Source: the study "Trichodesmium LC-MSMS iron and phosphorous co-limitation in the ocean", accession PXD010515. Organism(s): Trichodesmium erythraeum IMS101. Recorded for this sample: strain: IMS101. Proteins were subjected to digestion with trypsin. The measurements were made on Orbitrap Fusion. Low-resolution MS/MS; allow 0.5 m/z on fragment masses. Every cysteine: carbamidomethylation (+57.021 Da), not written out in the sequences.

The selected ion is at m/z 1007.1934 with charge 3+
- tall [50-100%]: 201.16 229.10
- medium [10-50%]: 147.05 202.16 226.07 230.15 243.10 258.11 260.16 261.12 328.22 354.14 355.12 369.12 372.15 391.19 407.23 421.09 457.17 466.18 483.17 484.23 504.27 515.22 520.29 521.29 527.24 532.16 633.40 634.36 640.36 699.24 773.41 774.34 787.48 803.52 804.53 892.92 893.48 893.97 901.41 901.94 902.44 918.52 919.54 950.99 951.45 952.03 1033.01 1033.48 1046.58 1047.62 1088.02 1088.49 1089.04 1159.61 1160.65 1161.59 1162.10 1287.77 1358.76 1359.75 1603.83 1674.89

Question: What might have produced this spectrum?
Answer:
1. DIVENQEQYVQADEAQIKDGILLFLK (0.99)

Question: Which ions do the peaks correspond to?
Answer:
- 147.05: y_1
- 201.16: a_2
- 229.10: b_2
- 243.10: y_2-NH3
- 260.16: y_2
- 328.22: b_3
- 407.23: y_3
- 457.17: b_4
- 520.29: y_4
- 633.40: y_5
- 699.24: b_6
- 803.52: y_7
- 804.53: y_7 13C
- 901.94: y_16^2
- 918.52: y_8
- 951.45: y_17^2
- 1033.01: y_18^2
- 1046.58: y_9
- 1159.61: y_10
- 1160.65: y_10 13C
- 1161.59: y_20^2
- 1287.77: y_11
- 1358.76: y_12

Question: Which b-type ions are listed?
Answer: b2, b3, b4 and b6.

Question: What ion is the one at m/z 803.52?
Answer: The annotation at m/z 803.52 is y_7, which stands for the last 7 residues (GILLFLK), charge 1+.

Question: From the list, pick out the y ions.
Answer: y1, y2, y3, y4, y5, y7, y8, y9, y10, y11, y12, y16, y17, y18 and y20.